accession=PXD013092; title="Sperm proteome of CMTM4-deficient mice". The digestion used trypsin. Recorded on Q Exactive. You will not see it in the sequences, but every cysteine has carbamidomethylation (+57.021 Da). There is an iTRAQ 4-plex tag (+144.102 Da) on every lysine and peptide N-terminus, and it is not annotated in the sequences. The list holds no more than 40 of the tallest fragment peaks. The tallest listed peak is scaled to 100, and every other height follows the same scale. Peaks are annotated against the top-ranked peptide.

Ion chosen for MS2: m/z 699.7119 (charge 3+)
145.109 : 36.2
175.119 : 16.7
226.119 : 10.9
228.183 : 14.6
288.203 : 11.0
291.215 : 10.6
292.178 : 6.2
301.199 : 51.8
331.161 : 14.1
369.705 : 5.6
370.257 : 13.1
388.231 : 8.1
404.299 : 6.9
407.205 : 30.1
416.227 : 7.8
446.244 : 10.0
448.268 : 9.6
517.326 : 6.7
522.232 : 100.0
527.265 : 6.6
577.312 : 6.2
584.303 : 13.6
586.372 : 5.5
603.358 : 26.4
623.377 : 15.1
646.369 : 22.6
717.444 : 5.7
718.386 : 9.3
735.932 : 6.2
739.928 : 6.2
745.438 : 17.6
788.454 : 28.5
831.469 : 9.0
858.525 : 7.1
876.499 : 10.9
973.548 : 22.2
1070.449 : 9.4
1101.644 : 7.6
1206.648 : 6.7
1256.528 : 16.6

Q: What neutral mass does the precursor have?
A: (m/z − 1.00728) × 3 = 2096.114 Da.

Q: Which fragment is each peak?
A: 331.161 is y3 | 603.358 is y4 | 718.386 is y5 | 831.469 is y6 | 1206.648 is y9 | 739.928 is y10^2+ | 788.454 is y11^2+ | 292.178 is b1 | 407.205 is b2 | 522.232 is b3 | 446.244 is b5^2+ | 584.303 is b7^2+ | 226.119 is internal PQ | 370.257 is internal PK | 388.231 is internal DK | 517.326 is internal PKF | 646.369 is internal PKFE | 745.438 is internal PKFEV | 858.525 is internal PKFEVI | 145.109 is intact tag

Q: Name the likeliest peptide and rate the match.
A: FDDPKFEVIDKPQS (prob. 0.99)

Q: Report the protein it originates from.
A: ATP synthase peripheral stalk subunit F6, mitochondrial (Atp5pf, P97450), residues 95 to 108.

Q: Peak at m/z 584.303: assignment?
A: You are looking at b7^2+ at m/z 584.303, which corresponds to the first 7 residues (FDDPKFE), charge 2+.

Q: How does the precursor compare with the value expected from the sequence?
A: -0.8 ppm, based on a calculated m/z of 699.7125.